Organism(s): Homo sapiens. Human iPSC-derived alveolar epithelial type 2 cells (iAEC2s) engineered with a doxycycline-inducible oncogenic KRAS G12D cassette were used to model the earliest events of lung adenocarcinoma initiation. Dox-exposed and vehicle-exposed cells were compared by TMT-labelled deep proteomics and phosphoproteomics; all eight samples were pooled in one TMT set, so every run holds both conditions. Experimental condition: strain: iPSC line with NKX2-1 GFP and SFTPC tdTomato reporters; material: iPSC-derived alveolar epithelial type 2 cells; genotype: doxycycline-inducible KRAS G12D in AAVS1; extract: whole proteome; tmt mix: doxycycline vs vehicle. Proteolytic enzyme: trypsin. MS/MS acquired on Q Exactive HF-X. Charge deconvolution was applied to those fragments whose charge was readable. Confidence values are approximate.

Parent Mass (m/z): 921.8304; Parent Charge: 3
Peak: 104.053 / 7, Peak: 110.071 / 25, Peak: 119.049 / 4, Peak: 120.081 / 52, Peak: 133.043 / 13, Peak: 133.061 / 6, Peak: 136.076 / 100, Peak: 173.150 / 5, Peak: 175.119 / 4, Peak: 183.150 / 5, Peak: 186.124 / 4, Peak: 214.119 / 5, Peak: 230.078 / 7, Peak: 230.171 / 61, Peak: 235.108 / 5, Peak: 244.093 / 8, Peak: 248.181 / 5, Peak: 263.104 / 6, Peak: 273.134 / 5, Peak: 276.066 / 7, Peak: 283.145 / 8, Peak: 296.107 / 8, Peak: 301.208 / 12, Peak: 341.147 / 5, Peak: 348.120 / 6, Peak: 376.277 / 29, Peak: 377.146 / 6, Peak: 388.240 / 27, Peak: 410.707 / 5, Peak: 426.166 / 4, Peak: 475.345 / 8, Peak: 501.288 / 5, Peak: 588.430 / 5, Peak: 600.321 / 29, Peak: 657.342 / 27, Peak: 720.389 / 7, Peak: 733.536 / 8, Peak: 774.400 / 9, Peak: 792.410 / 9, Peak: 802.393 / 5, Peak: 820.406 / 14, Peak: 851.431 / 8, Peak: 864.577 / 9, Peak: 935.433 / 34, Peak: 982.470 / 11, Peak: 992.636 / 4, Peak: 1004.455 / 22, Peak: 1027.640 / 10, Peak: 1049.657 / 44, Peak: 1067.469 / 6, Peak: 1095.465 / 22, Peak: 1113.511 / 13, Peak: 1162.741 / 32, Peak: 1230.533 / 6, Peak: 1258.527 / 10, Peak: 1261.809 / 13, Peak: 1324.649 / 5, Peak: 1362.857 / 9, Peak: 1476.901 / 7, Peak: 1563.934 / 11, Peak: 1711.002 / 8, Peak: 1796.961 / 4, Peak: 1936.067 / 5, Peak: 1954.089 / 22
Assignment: [TMT6plex]-FTQNMMMPIIHYPNEVIVK[TMT6plex]
Assignment confidence: 90%
Modifications: a TMT 6/10/11-plex tag on the N-terminus and a TMT 6/10/11-plex tag on K19 | Precursor mass error: -1.2 ppm | Explained intensity: 39% | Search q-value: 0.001 | Order taken from the database: F1-N4, P8-Y12, P13-V16
Labelled peaks: imm(Y) (136.08), whole tag (230.17), imm(F) (120.08), y1+ (376.28), imm(H) (110.07), b7+ (1113.51), b6+ (982.47), y7+ (1027.64), y2+ (475.35), b5+ (851.43), b4+ (720.39), imm(M) (104.05), internal-PNE (341.15), y3+ (588.43)